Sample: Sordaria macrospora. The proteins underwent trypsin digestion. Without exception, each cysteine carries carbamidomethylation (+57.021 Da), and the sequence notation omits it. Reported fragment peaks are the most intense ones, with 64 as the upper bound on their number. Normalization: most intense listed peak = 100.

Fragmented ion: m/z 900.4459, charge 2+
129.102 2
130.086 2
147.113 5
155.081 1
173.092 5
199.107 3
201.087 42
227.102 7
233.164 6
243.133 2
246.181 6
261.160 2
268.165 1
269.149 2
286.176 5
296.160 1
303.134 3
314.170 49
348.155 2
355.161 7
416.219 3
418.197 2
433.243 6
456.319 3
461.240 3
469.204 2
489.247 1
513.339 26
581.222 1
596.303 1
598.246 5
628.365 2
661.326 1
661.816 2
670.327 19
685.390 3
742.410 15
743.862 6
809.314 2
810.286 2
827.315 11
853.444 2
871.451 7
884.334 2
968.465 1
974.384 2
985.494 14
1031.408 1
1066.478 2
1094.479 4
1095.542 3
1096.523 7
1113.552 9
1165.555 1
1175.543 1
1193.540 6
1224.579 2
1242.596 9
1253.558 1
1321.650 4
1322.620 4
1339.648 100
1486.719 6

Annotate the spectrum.
* 147.113 = y1
* 246.181 = y2
* 456.319 = y4
* 513.339 = y5
* 628.365 = y6
* 685.390 = y7
* 742.410 = y8
* 871.451 = y9
* 985.494 = y10
* 1113.552 = y11
* 1242.596 = y12
* 1339.648 = y13
* 670.327 = y13(2+)
* 1486.719 = y14
* 743.862 = y14(2+)
* 201.087 = b2
* 314.170 = b3
* 461.240 = b4
* 129.102 = y1-18
* 130.086 = y1-17
* 853.444 = y9-18
* 968.465 = y10-17
* 1095.542 = y11-18
* 1096.523 = y11-17
* 1224.579 = y12-18
* 1322.620 = y13-17
* 661.326 = y13-18(2+)
* 661.816 = y13-17(2+)
* 296.160 = b3-18
* 173.092 = a2
* 286.176 = a3
* 433.243 = a4
* 155.081 = internal GP
* 199.107 = internal PE-28
* 227.102 = internal PE
* 233.164 = internal LF-28
* 243.133 = internal EL
* 261.160 = internal LF
* 268.165 = internal GPI
* 355.161 = internal PEQ
* 469.204 = internal PEQN
* 598.246 = internal PEQNE

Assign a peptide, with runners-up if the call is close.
{"AELFPEQNEGGDGPIVK": 0.99}

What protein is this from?
FAD-binding domain-containing protein (SMACR_07304, A0A8S8ZJW4), residues 315 to 331.

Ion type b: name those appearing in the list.
b2, b3 and b4.

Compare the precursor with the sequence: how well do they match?
That is an error of +1.9 ppm, since the calculated m/z is 900.4441.